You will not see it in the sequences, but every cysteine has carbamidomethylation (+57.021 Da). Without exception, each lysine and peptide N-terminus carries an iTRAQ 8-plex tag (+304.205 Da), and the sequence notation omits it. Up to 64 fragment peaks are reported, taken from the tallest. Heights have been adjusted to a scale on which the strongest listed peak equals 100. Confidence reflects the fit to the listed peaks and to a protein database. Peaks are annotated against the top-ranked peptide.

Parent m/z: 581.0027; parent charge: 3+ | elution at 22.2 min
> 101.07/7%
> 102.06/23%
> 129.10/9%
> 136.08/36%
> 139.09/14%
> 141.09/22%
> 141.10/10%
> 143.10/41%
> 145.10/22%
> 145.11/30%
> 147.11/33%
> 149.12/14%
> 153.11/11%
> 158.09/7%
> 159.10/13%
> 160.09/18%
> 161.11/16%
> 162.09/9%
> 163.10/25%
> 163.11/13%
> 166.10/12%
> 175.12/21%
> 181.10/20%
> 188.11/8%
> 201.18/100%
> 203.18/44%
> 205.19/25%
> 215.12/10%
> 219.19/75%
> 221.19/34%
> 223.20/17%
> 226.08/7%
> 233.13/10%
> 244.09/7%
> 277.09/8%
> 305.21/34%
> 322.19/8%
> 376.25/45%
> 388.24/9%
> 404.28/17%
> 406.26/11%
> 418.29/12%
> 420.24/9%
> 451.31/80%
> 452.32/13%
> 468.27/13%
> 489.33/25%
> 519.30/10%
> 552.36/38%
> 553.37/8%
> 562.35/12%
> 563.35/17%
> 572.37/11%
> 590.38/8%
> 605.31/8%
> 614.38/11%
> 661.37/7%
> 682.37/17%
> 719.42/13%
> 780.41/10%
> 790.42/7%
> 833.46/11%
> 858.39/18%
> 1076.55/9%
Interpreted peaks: 451.31 -> y1, 552.36 -> y2, 376.25 -> b1, 489.33 -> b2, 590.38 -> b3, 719.42 -> b4, 833.46 -> b5, 1076.55 -> b8, 572.37 -> b3-H2O, 102.06 -> immonium E, 305.21 -> tag ion
Interpretation: ALTENAGDITK [very high, 99%]
Molecular formula: C61[13C]14H129N19[15N]2O25 | Calculated mass: 1739.9879 Da | Mass error: -0.9 ppm | Matched intensity: 23% | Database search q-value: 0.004 | Source protein: Elongation factor Ts (tsf, B0JTL3) | Residues: 26-36

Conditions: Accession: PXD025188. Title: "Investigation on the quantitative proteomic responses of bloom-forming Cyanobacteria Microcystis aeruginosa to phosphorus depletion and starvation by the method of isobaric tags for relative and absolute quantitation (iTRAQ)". Sample from Microcystis aeruginosa. Sample details: strain: FACHB-905; material: cells; medium: BG-11 with varied phosphorus; time: 7 days; mixed conditions: phosphorus 5.4 mg/L (2 replicates), 0.054 mg/L (3 replicates), 0 mg/L (3 replicates); fraction: SCX fraction 7. Enzymatic digestion was performed using trypsin. Instrument and fragmentation method: Q Exactive HF, HCD.